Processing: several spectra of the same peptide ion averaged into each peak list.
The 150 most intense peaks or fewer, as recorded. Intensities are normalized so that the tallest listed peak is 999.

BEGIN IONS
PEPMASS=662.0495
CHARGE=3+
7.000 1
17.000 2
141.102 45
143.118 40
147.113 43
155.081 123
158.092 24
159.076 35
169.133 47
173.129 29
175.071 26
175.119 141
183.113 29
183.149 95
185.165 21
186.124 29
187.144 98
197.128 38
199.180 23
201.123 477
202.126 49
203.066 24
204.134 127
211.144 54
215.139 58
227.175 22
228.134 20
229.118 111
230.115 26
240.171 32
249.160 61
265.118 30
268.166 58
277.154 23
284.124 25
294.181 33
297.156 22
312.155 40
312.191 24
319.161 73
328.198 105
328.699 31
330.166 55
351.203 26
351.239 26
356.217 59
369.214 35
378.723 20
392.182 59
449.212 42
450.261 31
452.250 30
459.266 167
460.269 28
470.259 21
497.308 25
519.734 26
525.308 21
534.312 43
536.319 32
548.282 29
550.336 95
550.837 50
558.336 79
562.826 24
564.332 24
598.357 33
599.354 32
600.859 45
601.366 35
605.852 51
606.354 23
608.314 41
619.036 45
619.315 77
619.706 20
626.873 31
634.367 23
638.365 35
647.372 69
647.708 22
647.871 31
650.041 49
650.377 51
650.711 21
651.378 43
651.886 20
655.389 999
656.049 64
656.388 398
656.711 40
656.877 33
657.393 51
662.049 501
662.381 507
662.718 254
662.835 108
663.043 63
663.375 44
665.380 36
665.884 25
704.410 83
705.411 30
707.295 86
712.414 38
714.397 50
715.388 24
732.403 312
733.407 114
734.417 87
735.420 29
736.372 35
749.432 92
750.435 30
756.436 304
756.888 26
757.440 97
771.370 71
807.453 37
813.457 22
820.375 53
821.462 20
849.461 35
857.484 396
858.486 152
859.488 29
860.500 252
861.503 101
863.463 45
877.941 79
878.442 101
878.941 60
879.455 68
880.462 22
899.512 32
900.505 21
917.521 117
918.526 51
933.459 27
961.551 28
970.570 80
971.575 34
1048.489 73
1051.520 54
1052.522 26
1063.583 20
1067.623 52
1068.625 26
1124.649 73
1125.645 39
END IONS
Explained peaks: [(175.119, "y1"), (459.266, "y5"), (558.336, "y6"), (655.389, "y7"), (328.198, "y7++"), (756.436, "y8"), (378.723, "y8++"), (857.484, "y9"), (970.570, "y10"), (1067.623, "y11"), (534.312, "y11++"), (1124.649, "y12"), (562.826, "y12++"), (626.873, "y13++"), (619.036, "y18+++"), (449.212, "b3"), (548.282, "b4"), (619.315, "b5"), (732.403, "b6"), (860.500, "b7"), (917.521, "b8"), (564.332, "b10++"), (665.380, "b12++"), (158.092, "y1-NH3"), (638.365, "y7-NH3"), (525.308, "y11-H2O++"), (714.397, "b6-H2O"), (899.512, "b8-H2O"), (450.261, "b8-H2O++"), (605.852, "b11-H2O++"), (265.118, "a2"), (704.410, "a6"), (656.049, "precursor-H2O+++"), (662.049, "precursor+++"), (155.081, "GP internal"), (169.133, "PV-CO internal"), (183.149, "PL-CO internal"), (186.124, "KG internal"), (187.144, "LT-CO internal"), (197.128, "PV internal"), (211.144, "PL internal"), (215.139, "LT internal"), (228.134, "GGI internal"), (268.166, "GPL internal"), (294.181, "PLT-H2O internal"), (312.191, "PLT internal"), (369.214, "GPLT internal"), (328.699, "y7++ M+1"), (460.269, "y5 M+1"), (606.354, "b11-H2O++ M+1"), (656.388, "y7 M+1"), (657.393, "y7 M+2"), (662.381, "precursor+++ M+1"), (662.718, "precursor+++ M+2"), (663.043, "precursor+++ M+3"), (665.884, "b12++ M+1"), (705.411, "a6 M+1"), (733.407, "b6 M+1"), (734.417, "b6 M+2"), (735.420, "b6 M+3"), (757.440, "y8 M+1"), (858.486, "y9 M+1"), (859.488, "y9 M+2"), (861.503, "b7 M+1"), (900.505, "b8-H2O M+1"), (918.526, "b8 M+1"), (971.575, "y10 M+1"), (1068.625, "y11 M+1"), (1125.645, "y12 M+1")]
Proposed peptide: EYRVAIKGPLTTPVGGGIR - 99%
Elemental formula: C89H150N26O25
Bonds covered: 14 of 18
Order not fixed by the main ion series: Y2-R3, G15-I18

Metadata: The sample was sourced from Escherichia coli. Peptides were fragmented with HCD.